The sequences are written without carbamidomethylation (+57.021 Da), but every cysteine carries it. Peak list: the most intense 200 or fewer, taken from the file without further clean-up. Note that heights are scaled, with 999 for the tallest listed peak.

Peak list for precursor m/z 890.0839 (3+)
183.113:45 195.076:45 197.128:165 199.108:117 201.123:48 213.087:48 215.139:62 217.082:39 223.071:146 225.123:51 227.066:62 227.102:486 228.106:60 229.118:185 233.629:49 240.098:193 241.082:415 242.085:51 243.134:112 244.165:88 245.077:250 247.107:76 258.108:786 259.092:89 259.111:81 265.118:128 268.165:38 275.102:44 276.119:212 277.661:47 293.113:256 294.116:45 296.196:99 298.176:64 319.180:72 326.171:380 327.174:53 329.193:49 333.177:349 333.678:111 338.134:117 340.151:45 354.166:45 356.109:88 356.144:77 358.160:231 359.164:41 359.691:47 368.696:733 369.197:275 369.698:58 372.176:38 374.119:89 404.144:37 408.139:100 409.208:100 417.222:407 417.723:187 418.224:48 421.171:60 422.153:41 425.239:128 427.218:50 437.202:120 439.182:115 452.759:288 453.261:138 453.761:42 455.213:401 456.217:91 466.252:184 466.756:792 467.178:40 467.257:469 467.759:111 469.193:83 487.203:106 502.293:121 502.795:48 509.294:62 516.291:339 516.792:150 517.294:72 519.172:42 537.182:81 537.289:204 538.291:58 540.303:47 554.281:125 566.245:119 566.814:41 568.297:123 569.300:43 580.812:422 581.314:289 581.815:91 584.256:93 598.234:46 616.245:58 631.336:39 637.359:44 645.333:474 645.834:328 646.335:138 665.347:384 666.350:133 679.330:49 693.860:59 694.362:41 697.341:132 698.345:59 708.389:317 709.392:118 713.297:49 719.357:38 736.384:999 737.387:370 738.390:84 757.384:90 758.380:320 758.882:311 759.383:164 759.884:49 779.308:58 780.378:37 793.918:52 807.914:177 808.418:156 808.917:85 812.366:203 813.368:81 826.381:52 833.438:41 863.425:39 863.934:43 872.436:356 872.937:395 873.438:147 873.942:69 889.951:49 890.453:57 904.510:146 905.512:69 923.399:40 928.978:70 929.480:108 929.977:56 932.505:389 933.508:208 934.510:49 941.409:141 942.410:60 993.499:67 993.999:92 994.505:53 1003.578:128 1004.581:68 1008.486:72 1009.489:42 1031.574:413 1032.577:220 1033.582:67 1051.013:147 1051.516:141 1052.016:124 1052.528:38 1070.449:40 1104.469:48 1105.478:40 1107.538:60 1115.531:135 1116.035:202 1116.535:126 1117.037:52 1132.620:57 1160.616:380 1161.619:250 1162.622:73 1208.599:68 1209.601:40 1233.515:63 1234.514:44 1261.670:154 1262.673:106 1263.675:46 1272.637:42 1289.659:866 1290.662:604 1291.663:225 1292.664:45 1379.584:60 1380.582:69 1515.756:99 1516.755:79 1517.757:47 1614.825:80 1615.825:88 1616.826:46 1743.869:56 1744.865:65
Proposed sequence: RATHAQAPVVEEPEVELEDEYEQ (high)
Calculated monoisotopic mass: 2667.2300 Da | Explained intensity: 84% | Cleavages seen: 19 of 22 | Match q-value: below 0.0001 | Protein match: Ribosome-associated inhibitor A (raiA, B6EGD2) | Observed mass: 2667.230 Da
Ion assignments: 736.384 b7; 1289.659 b12; 466.756 b9^2; 258.108 y2-18; 368.696 b7^2; 1290.662 b12+i; 227.102 int(EP); 645.333 b12^2; 467.257 b9^2+i; 580.812 b11^2; 1031.574 b10; 417.222 b8^2; 455.213 int(VEEP); 872.937 b16^2+i; 932.505 b9; 665.347 b6; 326.171 int(PEV); 1160.616 b11; 737.387 b7+i; 872.436 b16^2; 333.177 b6^2; 516.291 b10^2; 645.834 b12^2+i; 758.380 b14^2; 708.389 a7; 758.882 b14^2+i; 581.314 b11^2+i; 369.197 b7^2+i; 293.113 int(EY); 245.077 int(ED); 1161.619 b11+i; 358.160 int(VEE); 1291.663 b12+2i; 1032.577 b10+i; 276.119 y2; 933.508 b9+i; 537.289 b5; 1116.035 b20^2+i; 417.723 b8^2+i; 229.118 int(VE); 466.252 b4; 807.914 b15^2; 197.128 int(PV); 759.383 b14^2+2i; 808.418 b15^2+i; 1261.670 a12; 516.792 b10^2+i; 873.438 b16^2+2i; 1051.013 b19^2; 904.510 a9; 1051.516 b19^2+i; 646.335 b12^2+2i; 1115.531 b20^2; 666.350 b6+i; 697.341 int(PEVELE); 1003.578 a10; 425.239 int(PVVE); 265.118 int(EY-28); 1116.535 b20^2+2i; 554.281 int(PVVEE); 1052.016 b19^2+2i; 568.297 int(PEVEL); 709.392 a7+i; 338.134 int(EEP-18); 199.108 int(EP-28); 439.182 y3; 243.134 int(EL); 333.678 b6^2+i; 467.759 b9^2+2i; 929.480 b17^2+i; 487.203 int(ELED); 1262.673 a12+i; 408.139 int(DEY); 1515.756 b14; 296.196 int(PVV); 993.999 b18^2+i; 456.217 int(VEEP)+i; 581.815 b11^2+2i; 374.119 int(EDE); 259.092 y2-17; 1615.825 b15+i; 356.109 int(EDE-18); 808.917 b15^2+2i; 738.390 b7+2i; 537.182 int(EDEY); 259.111 y2-18+i; 1614.825 b15; 1516.755 b14+i; 356.144 int(EEP); 1162.622 b11+2i; 517.294 b10^2+2i; 928.978 b17^2; 1380.582 y11+i; 905.512 a9+i; 873.942 b16^2+3i; 1004.581 a10+i; 993.499 b18^2; 1033.582 b10+2i; 1744.865 b16+i; 509.294 a5; 215.139 int(EL-28); 227.066 int(ED-18); 1379.584 y11; 421.171 y3-18; 228.106 int(EP)+i; 693.860 b13^2; 698.345 int(PEVELE)+i; 538.291 b5+i; 369.698 b7^2+2i; 1132.620 a11; 1743.869 b16; 929.977 b17^2+2i; 327.174 int(PEV)+i; 994.505 b18^2+2i; 1117.037 b20^2+3i; 225.123 int(EL-18); 759.884 b14^2+3i; 329.193 b3; 934.510 b9+2i; 233.629 b4^2; 201.123 int(VE-28); 418.224 b8^2+2i; 1517.757 b14+2i; 359.691 b7-18^2; 1616.826 b15+2i; 1263.675 a12+2i; 1292.664 b12+3i; 294.116 int(EY)+i; 354.166 int(ELE-18); 340.151 int(VEE-18); 275.102 int(EY-18); 863.934 b16-18^2+i; 569.300 int(PEVEL)+i; 1272.637 b12-17; 833.438 b8; 422.153 y3-17; 359.164 int(VEE)+i; 694.362 b13^2+i; 217.082 int(ED-28); 863.425 b16-18^2; 268.165 int(APV); 372.176 int(ELE); 719.357 b7-17

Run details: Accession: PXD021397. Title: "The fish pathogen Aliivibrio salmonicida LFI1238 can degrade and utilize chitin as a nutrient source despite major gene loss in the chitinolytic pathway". The origin of the sample is Aliivibrio salmonicida LFI1238. Sample details: strain: LFI1238; medium: minimal medium with 1% beta-chitin as sole carbon source; time: mid-exponential phase. Digestion protease: trypsin. Measured on Q Exactive (HCD).